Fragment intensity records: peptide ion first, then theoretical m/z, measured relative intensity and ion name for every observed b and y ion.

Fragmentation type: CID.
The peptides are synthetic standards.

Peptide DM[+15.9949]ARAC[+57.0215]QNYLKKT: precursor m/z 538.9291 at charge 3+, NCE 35
188.631 1 y3²⁺
245.173 4 y4²⁺
248.160 12 y2
263.070 8 b2
326.705 6 y5²⁺
334.107 2 b3
361.141 4 b6²⁺
376.255 9 y3
383.727 6 y6²⁺
425.171 9 b7²⁺
447.756 1 y7²⁺
482.192 25 b8²⁺
489.340 29 y4
490.208 12 b4
527.771 36 y8²⁺
561.245 5 b5
563.290 3 y9²⁺
563.724 19 b9²⁺
620.266 9 b10²⁺
641.340 8 y10²⁺
652.403 17 y5
676.859 53 y11²⁺
684.313 4 b11²⁺
721.276 10 b6
748.361 100 b12²⁺
750.377 8 y12²⁺
766.446 16 y6
849.334 7 b7
894.504 2 y7
963.377 8 b8
1054.535 1 y8
1125.572 1 y9
1126.440 3 b9
1239.525 12 b10
1367.620 2 b11

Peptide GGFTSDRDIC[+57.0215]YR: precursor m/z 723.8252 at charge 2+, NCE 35
262.119 3 b3
338.182 6 y2
361.167 1 b7²⁺
363.166 3 b4
441.716 100 y6²⁺
450.198 1 b5
475.222 1 b9²⁺
498.213 16 y3
499.230 6 y7²⁺
542.746 6 y8²⁺
555.238 1 b10²⁺
565.225 3 b6
593.269 8 y9²⁺
611.297 96 y4
636.769 5 b11²⁺
695.314 8 y11²⁺
726.324 2 y5
836.353 89 b8
882.425 3 y6
949.437 12 b9
997.452 1 y7
1084.484 3 y8
1109.468 8 b10
1185.532 2 y9
1272.531 20 b11

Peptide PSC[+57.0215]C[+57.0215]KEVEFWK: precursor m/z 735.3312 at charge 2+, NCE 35
317.128 1 b5²⁺
333.192 29 y2
345.123 6 b3
354.689 1 y5²⁺
381.649 2 b6²⁺
419.211 1 y6²⁺
431.183 2 b7²⁺
480.261 52 y3
483.258 2 y7²⁺
495.705 2 b8²⁺
505.153 13 b4
563.273 5 y8²⁺
569.239 10 b9²⁺
609.303 39 y4
633.248 25 b5
643.289 100 y9²⁺
662.278 27 b10²⁺
686.805 100 y10²⁺
708.372 38 y5
762.291 14 b6
837.414 41 y6
861.359 31 b7
965.509 25 y7
990.402 60 b8
1125.540 29 y8
1137.470 52 b9
1285.570 12 y9
1323.550 34 b10
1372.602 7 y10